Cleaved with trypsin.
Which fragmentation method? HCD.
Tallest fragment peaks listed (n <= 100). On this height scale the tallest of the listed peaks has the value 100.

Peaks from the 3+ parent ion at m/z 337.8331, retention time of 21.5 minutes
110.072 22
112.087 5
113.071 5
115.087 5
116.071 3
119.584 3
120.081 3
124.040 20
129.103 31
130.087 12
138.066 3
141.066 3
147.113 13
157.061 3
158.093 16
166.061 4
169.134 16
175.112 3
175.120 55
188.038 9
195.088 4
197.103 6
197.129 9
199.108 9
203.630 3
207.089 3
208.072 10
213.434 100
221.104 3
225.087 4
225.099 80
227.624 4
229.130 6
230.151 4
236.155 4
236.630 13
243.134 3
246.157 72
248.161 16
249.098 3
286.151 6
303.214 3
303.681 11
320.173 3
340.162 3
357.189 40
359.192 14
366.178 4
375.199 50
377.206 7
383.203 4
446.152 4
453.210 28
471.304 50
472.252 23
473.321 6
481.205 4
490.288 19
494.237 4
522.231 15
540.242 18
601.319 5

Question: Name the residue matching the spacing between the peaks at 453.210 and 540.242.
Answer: The spacing comes out at 87.032. That corresponds to serine (S), residue mass 87.032.

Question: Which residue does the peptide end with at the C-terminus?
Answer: Arginine, R.

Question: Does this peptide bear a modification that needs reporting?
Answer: Modifications to report: none.

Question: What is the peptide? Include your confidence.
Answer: SHLDSPEAR
Confidence: near certain

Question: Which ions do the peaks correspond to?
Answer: 110.07 [Imm-H], 112.09 [Imm-R-NH3], 158.09 [y1-NH3], 175.12 [y1], 197.10 [a2], 207.09 [b2-H2O], 225.10 [b2], 227.62 [y4-H2O²⁺], 229.13 [y2-NH3], 236.63 [y4²⁺], 246.16 [y2], 320.17 [b3-H2O], 357.19 [y3-H2O], 366.18 [internal HLD], 375.20 [y3], 453.21 [b4], 472.25 [y4], 522.23 [b5-H2O], 540.24 [b5]

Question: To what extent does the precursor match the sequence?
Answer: -0.6 ppm, based on a calculated m/z of 337.8333.